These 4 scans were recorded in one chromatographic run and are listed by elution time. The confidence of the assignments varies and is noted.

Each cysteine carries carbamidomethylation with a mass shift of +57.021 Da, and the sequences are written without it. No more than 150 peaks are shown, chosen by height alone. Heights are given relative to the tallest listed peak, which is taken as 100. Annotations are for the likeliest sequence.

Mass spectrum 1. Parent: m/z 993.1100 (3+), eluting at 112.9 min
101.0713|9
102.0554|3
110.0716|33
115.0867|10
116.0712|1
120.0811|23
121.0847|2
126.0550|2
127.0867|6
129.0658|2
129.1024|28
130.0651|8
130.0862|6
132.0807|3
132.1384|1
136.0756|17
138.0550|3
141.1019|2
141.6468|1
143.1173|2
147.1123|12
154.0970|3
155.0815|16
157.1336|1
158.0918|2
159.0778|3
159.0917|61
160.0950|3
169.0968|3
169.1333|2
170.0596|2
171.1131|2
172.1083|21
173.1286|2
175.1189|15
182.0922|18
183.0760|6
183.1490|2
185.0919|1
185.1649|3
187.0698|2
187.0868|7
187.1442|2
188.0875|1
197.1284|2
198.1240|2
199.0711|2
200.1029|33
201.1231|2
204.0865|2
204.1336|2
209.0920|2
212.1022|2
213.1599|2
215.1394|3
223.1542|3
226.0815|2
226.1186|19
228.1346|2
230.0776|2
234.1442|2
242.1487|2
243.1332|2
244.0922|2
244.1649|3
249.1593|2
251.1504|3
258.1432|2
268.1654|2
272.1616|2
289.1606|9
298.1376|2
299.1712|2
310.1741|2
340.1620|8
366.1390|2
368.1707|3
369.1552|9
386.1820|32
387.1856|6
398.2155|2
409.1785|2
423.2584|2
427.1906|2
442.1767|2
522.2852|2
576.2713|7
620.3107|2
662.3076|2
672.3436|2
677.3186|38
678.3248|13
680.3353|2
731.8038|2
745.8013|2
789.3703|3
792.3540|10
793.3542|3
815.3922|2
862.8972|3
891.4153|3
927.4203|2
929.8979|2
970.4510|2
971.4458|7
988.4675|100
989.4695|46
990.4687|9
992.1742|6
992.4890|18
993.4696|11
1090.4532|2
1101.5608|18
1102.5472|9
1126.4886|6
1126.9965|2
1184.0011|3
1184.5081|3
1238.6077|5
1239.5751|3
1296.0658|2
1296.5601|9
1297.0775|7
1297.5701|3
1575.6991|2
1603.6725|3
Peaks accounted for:
* 101.0713 = a1
* 102.0554 = Imm-E
* 110.0716 = Imm-H
* 120.0811 = Imm-F
* 121.0847 = Imm-F 13C
* 158.0918 = y1-NH3
* 159.0778 = GT internal
* 159.0917 = Imm-W
* 160.0950 = Imm-W 13C
* 169.1333 = PV-CO internal
* 172.1083 = a2
* 175.1189 = y1
* 182.0922 = b2-H2O
* 183.0760 = b2-NH3
* 187.0698 = EG internal
* 197.1284 = PV internal
* 198.1240 = PQ-CO internal
* 200.1029 = b2
* 223.1542 = HL-CO internal
* 226.1186 = PQ internal
* 244.0922 = QN(deam) internal
* 251.1504 = HL internal
* 289.1606 = y2
* 368.1707 = b3-H2O
* 369.1552 = b3-NH3
* 386.1820 = b3
* 387.1856 = b3 13C
* 398.2155 = FHL internal
* 576.2713 = y5
* 677.3186 = y6
* 678.3248 = y6 13C
* 792.3540 = y7
* 793.3542 = y7 13C
* 891.4153 = y8
* 970.4510 = y9-H2O
* 971.4458 = y9-NH3
* 988.4675 = y9
* 989.4695 = y9 13C
* 990.4687 = y9 13C2
* 1101.5608 = y10
* 1126.4886 = y21++
* 1126.9965 = y21++ 13C
* 1184.0011 = y22++
* 1184.5081 = y22++ 13C
* 1238.6077 = y11
* 1296.5601 = y24++
Matches:
1) QAWPQN(deam)SSSCGTEGTFHLPVDTGTENR (prob. 0.60)
2) QAWPQNSSSCGTEGTFHLPVDTGTENR selected as M+1 (prob. 0.35)
3) QAWPQ(deam)NSSSCGTEGTFHLPVDTGTENR (prob. 0.05)
Taxon: Homo sapiens

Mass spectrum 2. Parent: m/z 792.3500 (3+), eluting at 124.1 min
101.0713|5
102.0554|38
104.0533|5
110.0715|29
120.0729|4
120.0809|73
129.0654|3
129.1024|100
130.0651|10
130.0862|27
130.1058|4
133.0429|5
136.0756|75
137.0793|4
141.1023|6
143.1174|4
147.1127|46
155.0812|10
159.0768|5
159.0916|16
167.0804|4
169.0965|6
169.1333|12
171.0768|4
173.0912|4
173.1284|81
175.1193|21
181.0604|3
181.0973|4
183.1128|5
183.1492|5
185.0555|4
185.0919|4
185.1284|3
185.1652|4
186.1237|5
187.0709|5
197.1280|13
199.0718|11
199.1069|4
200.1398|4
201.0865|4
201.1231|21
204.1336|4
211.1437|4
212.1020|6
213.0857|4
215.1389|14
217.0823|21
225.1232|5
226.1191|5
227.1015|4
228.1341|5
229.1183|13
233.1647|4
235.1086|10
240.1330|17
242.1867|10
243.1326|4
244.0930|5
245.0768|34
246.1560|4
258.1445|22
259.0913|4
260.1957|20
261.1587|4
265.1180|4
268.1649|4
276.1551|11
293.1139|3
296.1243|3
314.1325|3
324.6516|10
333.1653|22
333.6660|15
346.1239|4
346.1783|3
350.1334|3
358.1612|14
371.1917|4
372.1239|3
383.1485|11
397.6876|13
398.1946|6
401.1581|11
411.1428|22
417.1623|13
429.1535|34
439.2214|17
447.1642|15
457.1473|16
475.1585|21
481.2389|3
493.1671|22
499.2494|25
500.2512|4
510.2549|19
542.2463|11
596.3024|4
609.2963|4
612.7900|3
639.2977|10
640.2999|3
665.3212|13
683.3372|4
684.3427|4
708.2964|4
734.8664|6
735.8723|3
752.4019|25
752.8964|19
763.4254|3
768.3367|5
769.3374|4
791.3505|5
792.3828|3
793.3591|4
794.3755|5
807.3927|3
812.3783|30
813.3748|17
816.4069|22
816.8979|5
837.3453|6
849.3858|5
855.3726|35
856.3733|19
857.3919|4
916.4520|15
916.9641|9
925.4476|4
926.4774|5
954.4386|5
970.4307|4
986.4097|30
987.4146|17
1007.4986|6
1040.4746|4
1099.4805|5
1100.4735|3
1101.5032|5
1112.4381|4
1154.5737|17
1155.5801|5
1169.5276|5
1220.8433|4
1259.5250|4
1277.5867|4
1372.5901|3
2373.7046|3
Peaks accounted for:
* 102.0554 = Imm-E
* 104.0533 = Imm-M
* 129.1024 = y1-H2O
* 130.0862 = y1-NH3
* 130.1058 = y1-H2O 13C
* 136.0756 = Imm-Y
* 137.0793 = Imm-Y 13C
* 147.1127 = y1
* 258.1445 = y2-H2O
* 276.1551 = y2
* 296.1243 = PSE-H2O internal
* 314.1325 = PSE internal
* 346.1239 = SEE internal
* 358.1612 = ELD internal
* 417.1623 = SEEA internal
* 439.2214 = y3
* 510.2549 = y4
* 542.2463 = PSELD internal
* 639.2977 = y5
* 640.2999 = y5 13C
* 768.3367 = y6
* 769.3374 = y6 13C
* 855.3726 = y7
* 856.3733 = y7 13C
* 986.4097 = y8
* 987.4146 = y8 13C
* 1372.5901 = b12-NH3
Matches:
1) (carb)-M(ox)TLSNPSELDELMSEEAYEK (prob. 0.90)
Explained intensity: 31%
Bond coverage: 8 of 19
Taxon: Homo sapiens
Order not shown by the fragments: M1-L12

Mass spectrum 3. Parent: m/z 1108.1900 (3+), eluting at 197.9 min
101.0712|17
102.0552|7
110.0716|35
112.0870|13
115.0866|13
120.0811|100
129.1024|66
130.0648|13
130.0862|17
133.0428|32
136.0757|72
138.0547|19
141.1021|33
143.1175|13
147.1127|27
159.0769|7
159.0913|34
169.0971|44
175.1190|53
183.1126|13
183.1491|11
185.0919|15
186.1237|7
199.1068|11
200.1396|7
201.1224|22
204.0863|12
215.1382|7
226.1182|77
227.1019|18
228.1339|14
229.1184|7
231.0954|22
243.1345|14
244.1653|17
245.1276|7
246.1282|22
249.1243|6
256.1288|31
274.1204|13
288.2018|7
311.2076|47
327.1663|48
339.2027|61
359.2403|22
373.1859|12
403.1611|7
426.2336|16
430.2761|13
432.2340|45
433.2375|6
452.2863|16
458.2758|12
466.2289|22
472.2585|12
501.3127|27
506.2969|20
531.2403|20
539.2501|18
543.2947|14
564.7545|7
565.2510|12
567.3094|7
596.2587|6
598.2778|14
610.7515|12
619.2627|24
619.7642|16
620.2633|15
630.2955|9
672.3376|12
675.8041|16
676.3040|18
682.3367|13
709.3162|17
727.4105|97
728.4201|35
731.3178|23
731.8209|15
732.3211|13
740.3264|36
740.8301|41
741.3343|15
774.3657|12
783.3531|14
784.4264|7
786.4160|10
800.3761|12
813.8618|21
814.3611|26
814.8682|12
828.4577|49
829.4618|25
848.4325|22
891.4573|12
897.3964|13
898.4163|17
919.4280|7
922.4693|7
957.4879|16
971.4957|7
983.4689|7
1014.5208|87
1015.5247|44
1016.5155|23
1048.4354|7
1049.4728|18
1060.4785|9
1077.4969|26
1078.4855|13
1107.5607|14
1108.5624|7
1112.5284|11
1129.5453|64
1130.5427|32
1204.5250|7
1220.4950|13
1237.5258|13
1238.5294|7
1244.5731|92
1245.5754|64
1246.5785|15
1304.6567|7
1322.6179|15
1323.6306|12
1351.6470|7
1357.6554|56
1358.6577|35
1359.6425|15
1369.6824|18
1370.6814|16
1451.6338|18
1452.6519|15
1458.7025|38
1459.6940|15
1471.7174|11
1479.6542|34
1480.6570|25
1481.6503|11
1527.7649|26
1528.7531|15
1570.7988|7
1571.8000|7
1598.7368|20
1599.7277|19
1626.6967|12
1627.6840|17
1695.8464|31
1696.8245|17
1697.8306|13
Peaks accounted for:
* 101.0712 = Imm-Q
* 102.0552 = Imm-E
* 112.0870 = Imm-R-NH3
* 120.0811 = Imm-F
* 133.0428 = Imm-C(cam)
* 136.0757 = Imm-Y
* 141.1021 = PA-CO internal
* 169.0971 = PA internal
* 175.1190 = y1
* 199.1068 = TP internal
* 215.1382 = IE-CO internal
* 226.1182 = PAG internal
* 227.1019 = PE internal
* 229.1184 = b3-H2O++
* 231.0954 = ET internal
* 243.1345 = IE internal
* 245.1276 = FP internal
* 246.1282 = CI-CO internal
* 274.1204 = CI internal
* 288.2018 = y2
* 339.2027 = PAGL internal
* 359.2403 = y3
* 373.1859 = FPAG internal
* 403.1611 = CIE internal
* 430.2761 = y4
* 452.2863 = PAGLI internal
* 501.3127 = y5
* 539.2501 = b9++
* 567.3094 = PAGLID internal
* 610.7515 = b10-NH3++
* 619.2627 = b10++
* 619.7642 = b10++ 13C
* 620.2633 = b10++ 13C2
* 675.8041 = b11++
* 676.3040 = b11++ 13C
* 727.4105 = y7
* 728.4201 = y7 13C
* 731.3178 = b12-H2O++
* 731.8209 = b12-H2O++ 13C
* 732.3211 = b12-H2O++ 13C2
* 740.3264 = b12++
* 740.8301 = b12++ 13C
* 741.3343 = b12++ 13C2
* 783.3531 = b6-NH3
* 800.3761 = b6
* 813.8618 = b13++
* 814.3611 = b13++ 13C
* 814.8682 = b13++ 13C2
* 828.4577 = y8
* 829.4618 = y8 13C
* 848.4325 = y17++
* 897.3964 = b8-NH3
* 957.4879 = y9
* 1014.5208 = y10
* 1015.5247 = y10 13C
* 1060.4785 = b9-NH3
* 1077.4969 = b9
* 1112.5284 = y11-NH3
* 1129.5453 = y11
* 1130.5427 = y11 13C
* 1220.4950 = b10-NH3
* 1237.5258 = b10
* 1238.5294 = b10 13C
* 1244.5731 = y12
* 1245.5754 = y12 13C
* 1246.5785 = y12 13C2
* 1357.6554 = y13
* 1358.6577 = y13 13C
* 1479.6542 = b12
* 1480.6570 = b12 13C
* 1481.6503 = b12 13C2
* 1527.7649 = y15
* 1626.6967 = b13
* 1695.8464 = y17
Matches:
1) (carb)-QFRPPMGGYCIEFPAGLIDDGETPEAAALR selected as M+1 (prob. 0.90)
Explained intensity: 63%
Bond coverage: 19 of 29
Taxon: Homo sapiens
Order not shown by the fragments: Q1-M6, G7-Y9, P14-A15, G16-L17, P24-E25

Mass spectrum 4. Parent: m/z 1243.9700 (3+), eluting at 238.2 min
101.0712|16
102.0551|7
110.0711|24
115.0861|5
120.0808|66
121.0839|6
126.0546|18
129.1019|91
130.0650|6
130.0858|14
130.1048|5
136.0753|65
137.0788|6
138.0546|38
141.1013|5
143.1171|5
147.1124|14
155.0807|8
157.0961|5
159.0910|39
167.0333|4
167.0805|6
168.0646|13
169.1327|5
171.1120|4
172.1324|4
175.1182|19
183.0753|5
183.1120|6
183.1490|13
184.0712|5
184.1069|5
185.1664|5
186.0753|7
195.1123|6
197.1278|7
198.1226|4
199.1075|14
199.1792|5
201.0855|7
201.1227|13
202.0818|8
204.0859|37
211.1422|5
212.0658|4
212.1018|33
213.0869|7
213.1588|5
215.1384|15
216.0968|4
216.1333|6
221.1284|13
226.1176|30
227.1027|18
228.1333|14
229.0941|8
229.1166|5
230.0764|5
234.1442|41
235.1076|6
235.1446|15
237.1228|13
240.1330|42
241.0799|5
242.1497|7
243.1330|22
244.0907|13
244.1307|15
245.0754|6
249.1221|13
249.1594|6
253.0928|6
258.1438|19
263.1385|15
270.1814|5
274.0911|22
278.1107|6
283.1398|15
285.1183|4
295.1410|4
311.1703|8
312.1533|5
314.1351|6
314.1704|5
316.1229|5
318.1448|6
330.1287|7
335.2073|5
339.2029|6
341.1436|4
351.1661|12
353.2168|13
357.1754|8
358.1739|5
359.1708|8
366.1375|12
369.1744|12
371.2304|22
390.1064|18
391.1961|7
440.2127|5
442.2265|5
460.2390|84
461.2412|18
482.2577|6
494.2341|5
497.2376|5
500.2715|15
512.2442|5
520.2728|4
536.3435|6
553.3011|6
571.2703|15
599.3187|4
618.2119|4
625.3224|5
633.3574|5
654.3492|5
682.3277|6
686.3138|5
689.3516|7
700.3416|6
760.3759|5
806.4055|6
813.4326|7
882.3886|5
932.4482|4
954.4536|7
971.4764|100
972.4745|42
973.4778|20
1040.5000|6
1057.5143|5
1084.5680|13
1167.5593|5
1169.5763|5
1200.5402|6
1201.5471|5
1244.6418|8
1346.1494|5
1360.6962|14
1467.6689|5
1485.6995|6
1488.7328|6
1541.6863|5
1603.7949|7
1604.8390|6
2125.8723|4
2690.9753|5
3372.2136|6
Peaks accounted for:
* 101.0712 = Imm-Q
* 102.0551 = a1
* 129.1019 = y1-H2O
* 130.0858 = y1-NH3
* 130.1048 = y1-H2O 13C
* 136.0753 = Imm-Y
* 137.0788 = Imm-Y 13C
* 147.1124 = y1
* 216.1333 = y2-H2O
* 234.1442 = y2
* 240.1330 = b2-H2O
* 258.1438 = b2
* 283.1398 = PNA internal
* 314.1351 = PES internal
* 314.1704 = IEA internal
* 330.1287 = EAE internal
* 353.2168 = b3-H2O
* 357.1754 = LQD internal
* 371.2304 = b3
* 390.1064 = CND internal
* 442.2265 = y4-H2O
* 460.2390 = y4
* 461.2412 = y4 13C
* 482.2577 = b4-H2O
* 500.2715 = b4
* 512.2442 = PNATQ internal
* 520.2728 = LDKY internal
* 553.3011 = b5-H2O
* 571.2703 = y5-NH3
* 599.3187 = y11++
* 689.3516 = y6
* 700.3416 = b6
* 760.3759 = y7
* 813.4326 = b7
* 954.4536 = y9-NH3
* 971.4764 = y9
* 972.4745 = y9 13C
* 973.4778 = y9 13C2
* 1084.5680 = y10
* 1360.6962 = y12
* 1541.6863 = b13-NH3
Matches:
1) EKIEAELQDICNDVLELLDKYLIPNATQPESK selected as M+1 (prob. 0.55)
2) EKIEAELQ(deam)DICNDVLELLDKYLIPNATQPESK (prob. 0.25)
3) EKIEAELQDICN(deam)DVLELLDKYLIPNATQPESK (prob. 0.05)
Taxon: Homo sapiens

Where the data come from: Derived from Homo sapiens. Sample details: strain: ZR-75-1; material: cultured breast cancer cells; health: breast carcinoma cell line; method: label-free LC-MS/MS, Q Exactive. Proteins were proteolysed with trypsin. How were the ions fragmented? By HCD.